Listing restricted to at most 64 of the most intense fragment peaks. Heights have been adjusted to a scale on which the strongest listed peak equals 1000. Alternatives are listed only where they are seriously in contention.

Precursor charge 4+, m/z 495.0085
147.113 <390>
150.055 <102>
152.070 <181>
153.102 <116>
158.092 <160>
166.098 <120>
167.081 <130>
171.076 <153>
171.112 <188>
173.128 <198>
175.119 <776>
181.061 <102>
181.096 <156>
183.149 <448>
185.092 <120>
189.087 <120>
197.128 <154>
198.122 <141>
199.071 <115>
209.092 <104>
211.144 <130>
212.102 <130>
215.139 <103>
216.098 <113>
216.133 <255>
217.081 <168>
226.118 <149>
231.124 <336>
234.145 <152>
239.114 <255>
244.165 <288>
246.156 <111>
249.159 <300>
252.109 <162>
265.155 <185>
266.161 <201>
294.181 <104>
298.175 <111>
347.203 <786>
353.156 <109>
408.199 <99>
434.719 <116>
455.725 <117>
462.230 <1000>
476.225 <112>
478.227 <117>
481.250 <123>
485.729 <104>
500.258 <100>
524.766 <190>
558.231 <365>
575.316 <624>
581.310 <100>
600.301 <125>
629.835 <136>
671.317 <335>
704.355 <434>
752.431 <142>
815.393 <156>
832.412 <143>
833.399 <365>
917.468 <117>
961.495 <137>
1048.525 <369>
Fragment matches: [(175.119, "y1 +R"), (246.156, "y2 +A"), (347.203, "y3 +T"), (462.230, "y4 +D"), (575.316, "y5 +I"), (704.355, "y6 +E"), (833.399, "y7 +Q[+0.9840]"), (961.495, "y8 +K"), (1048.525, "y9 +S"), (524.766, "y9++"), (581.310, "y10++ +I"), (629.835, "y11++ +P"), (216.098, "b2 +TN"), (353.156, "b3 +H"), (481.250, "b4 +K"), (158.092, "y1-NH3"), (815.393, "y7-H2O"), (408.199, "y7-H2O++"), (199.071, "b2-NH3"), (600.301, "b5-H2O"), (500.258, "b9-NH3++"), (183.149, "internal PI-CO"), (189.087, "internal DT-CO"), (198.122, "internal SK-H2O"), (211.144, "internal PI"), (216.133, "internal SK"), (217.081, "internal DT"), (239.114, "internal HT"), (252.109, "internal NH"), (266.161, "internal HK"), (298.175, "internal PIS")]
Best match: TNHKHTPISKQ[+0.9840]EIDTAR, high, 99%
Formula: C83H137N27O29
Calculated mass: 1976.0076 Da
Intensity explained: 59%
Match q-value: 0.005
Source protein: Histone-lysine N-methyltransferase, H3 lysine-79 specific (DOT1, Q04089)
Precursor neutral mass: 1976.005 Da
Stretches of unproven order: T1-N2, H5-T6

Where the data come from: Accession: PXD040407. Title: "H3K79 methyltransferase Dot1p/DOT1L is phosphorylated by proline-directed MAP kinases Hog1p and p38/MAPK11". The sample comes from Saccharomyces cerevisiae. The study maps sites on the H3K79 methyltransferase Dot1p that are phosphorylated by the MAP kinase Hog1p, using in vitro kinase assays with dead-kinase controls (Hog1p-K52R, Hog1p-D144A) to rule out co-purified kinases. This entry holds one run: Dot1p purified from a yeast hog1 slt2 double-knockout strain. Recorded for this sample: material: purified Dot1p protein (gel band). Enzymatic digestion was performed using trypsin. MS used: Q Exactive HF.